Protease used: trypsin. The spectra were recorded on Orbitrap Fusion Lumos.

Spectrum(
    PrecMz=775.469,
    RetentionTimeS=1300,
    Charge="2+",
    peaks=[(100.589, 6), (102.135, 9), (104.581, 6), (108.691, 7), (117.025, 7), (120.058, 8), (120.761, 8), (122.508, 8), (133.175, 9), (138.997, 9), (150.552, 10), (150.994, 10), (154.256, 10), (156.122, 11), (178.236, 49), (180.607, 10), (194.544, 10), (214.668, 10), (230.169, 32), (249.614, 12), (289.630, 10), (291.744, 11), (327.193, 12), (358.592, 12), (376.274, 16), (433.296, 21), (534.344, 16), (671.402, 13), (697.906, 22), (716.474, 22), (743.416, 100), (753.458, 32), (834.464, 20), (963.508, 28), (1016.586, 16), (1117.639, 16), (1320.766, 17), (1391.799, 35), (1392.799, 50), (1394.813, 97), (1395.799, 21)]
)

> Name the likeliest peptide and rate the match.
(+229.16)-K(+229.16)EYHTGK(+229.16)
Posterior probability: 99%

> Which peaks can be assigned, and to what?
| m/z | ion |
|---|---|
| 230.169 | tag ion |
| 376.274 | y1 |
| 433.296 | y2 |
| 534.344 | y3 |
| 671.402 | y4 |
| 716.474 | b2 |
| 834.464 | y5 |
| 963.508 | y6 |
| 1016.586 | b4 |
| 1117.639 | b5 |

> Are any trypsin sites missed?
Yes: after K1 (1 in all).